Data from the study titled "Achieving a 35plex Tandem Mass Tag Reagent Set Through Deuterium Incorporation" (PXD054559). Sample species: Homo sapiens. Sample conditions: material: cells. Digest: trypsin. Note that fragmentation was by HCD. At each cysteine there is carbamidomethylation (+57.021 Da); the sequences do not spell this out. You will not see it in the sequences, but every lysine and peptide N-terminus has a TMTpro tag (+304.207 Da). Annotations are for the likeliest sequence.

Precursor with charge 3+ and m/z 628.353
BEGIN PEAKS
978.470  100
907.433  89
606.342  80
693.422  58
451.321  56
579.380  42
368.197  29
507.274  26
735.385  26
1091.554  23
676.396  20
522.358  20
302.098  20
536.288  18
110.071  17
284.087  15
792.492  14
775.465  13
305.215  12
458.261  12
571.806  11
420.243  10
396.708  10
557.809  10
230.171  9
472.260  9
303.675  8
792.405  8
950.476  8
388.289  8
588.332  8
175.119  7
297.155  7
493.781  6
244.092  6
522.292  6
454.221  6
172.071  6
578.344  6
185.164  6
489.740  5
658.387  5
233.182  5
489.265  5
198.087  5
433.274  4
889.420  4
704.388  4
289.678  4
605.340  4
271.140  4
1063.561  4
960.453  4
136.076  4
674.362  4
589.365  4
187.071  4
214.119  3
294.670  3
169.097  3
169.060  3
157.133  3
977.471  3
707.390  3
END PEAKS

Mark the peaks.
- 978.470: b(7)
- 907.433: b(6)
- 606.342: b(3)
- 693.422: y(4)
- 451.321: y(1)
- 579.380: y(3)
- 507.274: b(2)
- 735.385: b(4)
- 1091.554: b(8)
- 676.396: y(4)-NH3
- 522.358: y(2)
- 302.098: internal EGD
- 284.087: internal EGD-H2O
- 792.492: y(5)
- 775.465: y(5)-NH3
- 305.215: whole tag
- 420.243: b(1)
- 792.405: b(5)
- 950.476: a(7)
- 588.332: b(3)-H2O
- 244.092: internal GDA
- 172.071: internal NG
- 578.344: a(3)
- 489.265: b(2)-H2O
- 889.420: b(6)-H2O
- 271.140: internal VNG
- 1063.561: a(8)
- 960.453: b(7)-H2O
- 187.071: internal EG
- 214.119: internal VN
- 169.060: internal EG-H2O
- 707.390: a(4)

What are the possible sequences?
* DSVEGDALVNGAK (prob. 99%)

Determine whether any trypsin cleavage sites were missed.
None.

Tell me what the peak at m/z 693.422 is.
You are looking at y(4) at m/z 693.422, which corresponds to the last 4 residues (NGAK), charge 1+.

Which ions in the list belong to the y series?
y1, y2, y3, y4 and y5.

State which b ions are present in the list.
b1, b2, b3, b4, b5, b6, b7 and b8.